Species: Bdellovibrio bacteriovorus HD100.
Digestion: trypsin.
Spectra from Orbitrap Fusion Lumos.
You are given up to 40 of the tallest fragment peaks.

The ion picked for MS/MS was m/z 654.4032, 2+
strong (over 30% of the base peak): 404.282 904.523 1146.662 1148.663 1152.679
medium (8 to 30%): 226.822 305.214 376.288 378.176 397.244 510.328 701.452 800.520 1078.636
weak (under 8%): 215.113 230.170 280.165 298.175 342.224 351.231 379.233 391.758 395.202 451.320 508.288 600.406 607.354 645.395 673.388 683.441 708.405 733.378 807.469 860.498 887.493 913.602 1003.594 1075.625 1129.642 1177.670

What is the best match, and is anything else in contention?
(+304.21)-VPVTVIYGR
Reliability: 99%

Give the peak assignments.
y8 904.523, b1 404.282, a1 376.288, tag ion 305.214, int(PVTV) 397.244, b5 800.520, b4 701.452, int(PVTVI) 510.328, y3-NH3 378.176, b3 600.406, b4-H2O 683.441, y6 708.405, y8-NH3 887.493, b6 913.602, int(PVT) 298.175, y3 395.202, y5 607.354, y4 508.288, y7 807.469, int(PVT-H2O) 280.165, int(PVTVIY) 673.388, precursor-H2O^2 645.395, y2-NH3 215.113

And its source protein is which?
AMP-ligase (Bd3151, Q6MIK4), residues 172 to 180.

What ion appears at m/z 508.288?
The peak at m/z 508.288 belongs to y4, i.e. the last 4 residues (IYGR), charge 1+.

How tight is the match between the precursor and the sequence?
Error -1.2 ppm vs. calculated m/z 654.4040.

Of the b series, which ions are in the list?
b1, b3, b4, b5 and b6.